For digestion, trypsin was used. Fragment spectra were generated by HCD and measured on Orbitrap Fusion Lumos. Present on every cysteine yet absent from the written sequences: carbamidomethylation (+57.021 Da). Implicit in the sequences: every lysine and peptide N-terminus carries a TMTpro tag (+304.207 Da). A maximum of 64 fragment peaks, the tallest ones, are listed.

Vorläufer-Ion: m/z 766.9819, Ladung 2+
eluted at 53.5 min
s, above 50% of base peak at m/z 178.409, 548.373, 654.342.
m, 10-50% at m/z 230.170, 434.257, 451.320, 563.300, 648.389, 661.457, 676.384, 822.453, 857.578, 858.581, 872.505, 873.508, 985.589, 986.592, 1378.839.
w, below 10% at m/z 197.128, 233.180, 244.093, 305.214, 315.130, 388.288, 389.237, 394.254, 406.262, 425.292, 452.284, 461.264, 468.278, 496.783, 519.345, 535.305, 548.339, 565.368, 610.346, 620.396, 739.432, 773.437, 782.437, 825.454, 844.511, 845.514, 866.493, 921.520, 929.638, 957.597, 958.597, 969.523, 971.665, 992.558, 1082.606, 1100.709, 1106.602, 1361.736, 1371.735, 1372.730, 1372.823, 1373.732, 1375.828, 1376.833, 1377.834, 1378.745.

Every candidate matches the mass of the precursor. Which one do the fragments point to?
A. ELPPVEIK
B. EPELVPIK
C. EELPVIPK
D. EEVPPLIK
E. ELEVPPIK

C, that is, EELPVIPK. Match counts for b and y ions: 2 for A, 5 for B, 10 for C, 3 for D and 6 for E.

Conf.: 99%
Annotated peaks:
451.32,y1
548.37,y2
661.46,y3
857.58,y5
434.26,b1
563.30,b2
676.38,b3
773.44,b4
872.51,b5
985.59,b6
406.26,a1
535.31,a2
648.39,a3
844.51,a5
957.60,a6
197.13,int PV
305.21,intact tag